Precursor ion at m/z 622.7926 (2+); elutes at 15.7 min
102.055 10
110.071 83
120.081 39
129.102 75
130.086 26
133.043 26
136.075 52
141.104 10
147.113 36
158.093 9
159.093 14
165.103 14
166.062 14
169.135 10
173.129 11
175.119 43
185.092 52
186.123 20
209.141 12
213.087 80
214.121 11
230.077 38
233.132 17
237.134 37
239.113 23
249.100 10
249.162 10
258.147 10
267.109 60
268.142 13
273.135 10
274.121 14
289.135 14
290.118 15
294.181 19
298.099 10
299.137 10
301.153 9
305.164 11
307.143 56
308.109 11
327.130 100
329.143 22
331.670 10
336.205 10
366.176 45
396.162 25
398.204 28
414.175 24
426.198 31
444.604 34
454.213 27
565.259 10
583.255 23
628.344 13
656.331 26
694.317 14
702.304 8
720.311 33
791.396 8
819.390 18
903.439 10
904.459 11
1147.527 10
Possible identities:
1. PDNVVHEFC[Carbamidomethyl]K [99%]
PTMs: carbamidomethylation on C9; Elemental formula: C54H81N15O17S; Monoisotopic mass: 1243.5656 Da; Mass error: +4.1 ppm; Explained intensity: 70%; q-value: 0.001; Taxon: Clonorchis sinensis; Measured neutral mass: 1243.571 Da; Stretches of unproven order: none
Peak assignments:
ion	m/z
y1	147.113
y2	307.143
y3	454.213
y4	583.255
y5	720.311
y6	819.390
y9	1147.527
b2	213.087
b3	327.130
b4	426.198
b6²⁺	331.670
y1-H2O	129.102
y1-NH3	130.086
y2-H2O	289.135
y2-NH3	290.118
y5-H2O	702.304
y9-H2O²⁺	565.259
a2	185.092
a3	299.137
a4	398.204
VH-CO internal	209.141
DN internal	230.077
VH internal	237.134
HE-CO internal	239.113
HE-H2O internal	249.100
HE internal	267.109
FC[Carbamidomethyl] internal	308.109
DNV internal	329.143
VVH internal	336.205
VHE internal	366.176
HEF internal	414.175
immonium E	102.055
immonium H	110.071
immonium F	120.081
immonium C(cam)	133.043

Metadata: Species in the dataset: Rattus norvegicus and Clonorchis sinensis. Experimental condition: time: adult stage. The peptides come from proteins digested with trypsin. Note that the instrument was LTQ Orbitrap Elite.